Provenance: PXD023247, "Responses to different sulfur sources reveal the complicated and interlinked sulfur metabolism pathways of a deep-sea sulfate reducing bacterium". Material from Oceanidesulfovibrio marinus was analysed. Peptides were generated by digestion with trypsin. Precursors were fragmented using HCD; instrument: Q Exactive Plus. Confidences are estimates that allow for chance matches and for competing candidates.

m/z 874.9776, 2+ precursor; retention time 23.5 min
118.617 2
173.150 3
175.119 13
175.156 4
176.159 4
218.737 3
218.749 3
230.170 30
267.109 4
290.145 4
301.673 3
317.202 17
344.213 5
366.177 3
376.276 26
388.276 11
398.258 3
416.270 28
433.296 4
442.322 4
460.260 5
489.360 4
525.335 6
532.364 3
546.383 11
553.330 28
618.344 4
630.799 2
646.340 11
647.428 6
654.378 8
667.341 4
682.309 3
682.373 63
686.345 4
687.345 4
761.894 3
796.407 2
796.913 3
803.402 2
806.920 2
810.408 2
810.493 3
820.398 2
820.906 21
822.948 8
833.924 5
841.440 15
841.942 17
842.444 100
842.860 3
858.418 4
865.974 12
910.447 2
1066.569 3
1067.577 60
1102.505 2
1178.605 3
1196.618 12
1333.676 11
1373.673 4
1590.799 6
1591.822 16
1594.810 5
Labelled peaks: 376.276: y1; 489.360: y2; 546.383: y3; 647.428: y4; 810.493: y5; 1067.577: y7; 1196.618: y8; 1333.676: y9; 667.341: y9++; 317.202: b1; 416.270: b2; 553.330: b3; 682.373: b4; 630.799: b9++; 1373.673: b10; 687.345: b10++; 1178.605: y8-H2O; 398.258: b2-H2O; 388.276: a2; 525.335: a3; 654.378: a4; 865.974: parent-H2O++; 267.109: internal-HE; 366.177: internal-VHE; 230.170: cleaved tag
Proposed sequence: [TMT6plex]-SVHEPC[Carbamidomethyl]YTGLK[TMT6plex]
Confidence in the match: 99%
Other candidates: none found
Calculated mass: 1747.9333 Da; Share of listed intensity explained: 54%; Bond coverage: 9 of 10; Protein's organism: Oceanidesulfovibrio marinus; Observed mass: 1747.941 Da